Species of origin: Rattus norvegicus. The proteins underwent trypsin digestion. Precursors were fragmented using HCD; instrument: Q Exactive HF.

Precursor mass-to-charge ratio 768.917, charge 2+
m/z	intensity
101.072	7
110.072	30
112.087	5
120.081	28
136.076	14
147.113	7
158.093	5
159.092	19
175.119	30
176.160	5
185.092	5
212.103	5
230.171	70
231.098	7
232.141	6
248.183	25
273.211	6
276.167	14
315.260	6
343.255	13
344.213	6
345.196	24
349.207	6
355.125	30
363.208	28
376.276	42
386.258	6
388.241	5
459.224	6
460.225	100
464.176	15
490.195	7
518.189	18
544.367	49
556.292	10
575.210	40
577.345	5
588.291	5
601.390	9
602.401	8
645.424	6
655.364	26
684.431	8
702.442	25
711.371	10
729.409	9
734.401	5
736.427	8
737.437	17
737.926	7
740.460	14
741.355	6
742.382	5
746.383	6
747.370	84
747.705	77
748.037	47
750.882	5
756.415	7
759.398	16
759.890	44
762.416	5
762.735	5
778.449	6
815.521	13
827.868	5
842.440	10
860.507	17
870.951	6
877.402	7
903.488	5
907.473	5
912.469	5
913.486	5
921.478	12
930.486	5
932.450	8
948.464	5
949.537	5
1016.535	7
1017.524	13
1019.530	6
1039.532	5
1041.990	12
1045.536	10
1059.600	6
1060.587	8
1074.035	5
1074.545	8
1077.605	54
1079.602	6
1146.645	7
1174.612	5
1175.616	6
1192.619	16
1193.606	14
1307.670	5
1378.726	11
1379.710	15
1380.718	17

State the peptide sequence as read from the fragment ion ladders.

Neutral precursor mass: 1535.819 Da, from m/z 768.917 at charge 2+.

y series, C-terminal residue first, counted from water plus a proton (19.018):
y1 175.119: +156.101 = R
y2 232.141: +57.022 = G
y? 949.537: +717.396 = a gap, not read here
y? 1077.605: +128.068 = Q
From the last y ion up to MH+: 459.22 = tentatively D + D, after taking off the terminal +229.16

Starting from a proton (1.007), the b series reads from the N-terminus:
b1 345.196: +344.189 = D with the terminal +229.16
b2 460.225: +115.029 = tentatively D
b3 588.291: +128.066 = Q
b? 932.450: +344.159 = a gap, not read here
b? 1045.536: +113.086 = L/I
b? 1192.619: +147.083 = F
Mass difference, last b ion to MH+ minus H2O: 326.20 = a gap, not read here

Across the two ladders, b 1192.619 to the complement of y 232.141: 113.07 = L/I

These steps get as far as (tmt)-D[gap 115.029]Q[gap 344.159]LFLGR, leaving the gaps open. L = Leu or Ile.

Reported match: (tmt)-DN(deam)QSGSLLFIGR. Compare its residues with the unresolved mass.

- N(deam): calculated 115.027, observed 115.029
- SGSL: calculated 344.170, observed 344.159
Total: 1535.815 Da calculated, 1535.819 Da from the precursor.

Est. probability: 99%
Ion assignments: {"b2": 460.23, "intact tag": 230.17, "y10": 1077.61, "y1": 175.12, "imm F": 120.08, "b1": 345.20, "b9": 1192.62, "b8": 1045.54, "b7": 932.45, "y10-NH3": 1060.59, "imm Q": 101.07, "y2": 232.14, "y11-NH3": 1175.62, "y10-H2O": 1059.60, "y1-NH3": 158.09, "y9": 949.54, "imm R-NH3": 112.09, "b9-H2O": 1174.61, "b3": 588.29}